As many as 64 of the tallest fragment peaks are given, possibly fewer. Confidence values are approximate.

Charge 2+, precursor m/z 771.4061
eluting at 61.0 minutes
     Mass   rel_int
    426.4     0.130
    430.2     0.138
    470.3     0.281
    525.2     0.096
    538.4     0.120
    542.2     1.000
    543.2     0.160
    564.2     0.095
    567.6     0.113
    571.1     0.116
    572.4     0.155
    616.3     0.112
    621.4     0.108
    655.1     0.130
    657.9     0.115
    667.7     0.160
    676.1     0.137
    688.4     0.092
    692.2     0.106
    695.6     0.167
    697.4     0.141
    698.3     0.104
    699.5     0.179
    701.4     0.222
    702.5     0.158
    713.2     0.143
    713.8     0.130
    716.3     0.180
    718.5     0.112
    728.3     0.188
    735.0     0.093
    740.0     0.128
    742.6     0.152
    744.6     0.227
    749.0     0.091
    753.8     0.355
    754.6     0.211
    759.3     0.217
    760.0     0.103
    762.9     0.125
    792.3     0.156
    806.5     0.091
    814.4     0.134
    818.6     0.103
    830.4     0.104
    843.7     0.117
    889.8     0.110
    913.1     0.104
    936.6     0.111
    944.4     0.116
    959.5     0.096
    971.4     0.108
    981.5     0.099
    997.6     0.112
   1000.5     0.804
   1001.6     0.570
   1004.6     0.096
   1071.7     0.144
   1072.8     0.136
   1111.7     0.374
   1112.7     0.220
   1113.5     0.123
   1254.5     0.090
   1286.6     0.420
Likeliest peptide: VRGNDWLYSYLR (prob. 0.99)
Modifications: none | Chemical formula: C71H104N20O19 | Precursor error: +12.3 ppm | Intensity explained: 34% | Backbone bonds with an ion: 6 of 11 | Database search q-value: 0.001
Marked peaks:
  538.4 y4
  701.4 y5
  814.4 y6
  1000.5 y7
  1286.6 y10
  542.2 b5
  728.3 b6
  1004.6 b8
  1254.5 b10
  525.2 b5-NH3
  543.2 b5 isotope
  1001.6 y7 isotope

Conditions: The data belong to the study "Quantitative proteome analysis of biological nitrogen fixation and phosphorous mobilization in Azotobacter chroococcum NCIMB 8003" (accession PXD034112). Cells washed in phosphate buffer, sonicated, proteins precipitated with 2D Clean-Up kit, resuspended in urea buffer; label-free LC-MS/MS on Orbitrap Fusion. Conditions of this sample: organism: Azotobacter chroococcum; strain: NCIMB 8003; material: cells. The sample was digested using trypsin. For these measurements the instrument was Orbitrap Fusion and fragmentation was done by CID. Fragment masses are of low resolution, good to about 0.5 m/z.